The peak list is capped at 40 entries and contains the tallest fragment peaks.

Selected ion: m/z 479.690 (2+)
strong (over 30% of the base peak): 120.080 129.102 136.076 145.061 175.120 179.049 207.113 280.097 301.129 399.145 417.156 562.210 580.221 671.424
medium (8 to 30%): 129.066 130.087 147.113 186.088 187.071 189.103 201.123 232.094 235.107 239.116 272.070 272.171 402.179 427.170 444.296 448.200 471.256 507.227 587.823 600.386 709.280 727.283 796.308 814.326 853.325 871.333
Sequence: SGSFYHTC(+57.02)
ID confidence: confident
Modifications: carbamidomethylation on C8 | Intensity explained: 72% | Backbone bonds with an ion: 7 of 7 | Neutral mass: 957.365 Da | Termini: one end was not made by the enzyme | Order not fixed by the main ion series: none
Assignments: immonium F = 120.080; immonium Y = 136.076; b2 = 145.061; y1 = 179.049; internal-SF-28 = 207.113; b3 = 232.094; internal-SF = 235.107; internal-HT = 239.116; y2 = 280.097; internal-YH = 301.129; y3-18 = 399.145; internal-YHT = 402.179; y3 = 417.156; y7-18(2+) = 427.170; internal-FYH = 448.200; y4-18 = 562.210; y4 = 580.221; y5-18 = 709.280; y5 = 727.283; y6-18 = 796.308; y6 = 814.326; y7-18 = 853.325; y7 = 871.333

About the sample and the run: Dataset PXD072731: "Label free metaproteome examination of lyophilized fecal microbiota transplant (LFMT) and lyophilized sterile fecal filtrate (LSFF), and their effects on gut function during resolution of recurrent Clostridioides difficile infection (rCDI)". Organism of origin: Homo sapiens. Cleaved with trypsin. The instrument was Orbitrap Exploris 480, and the fragmentation method was HCD.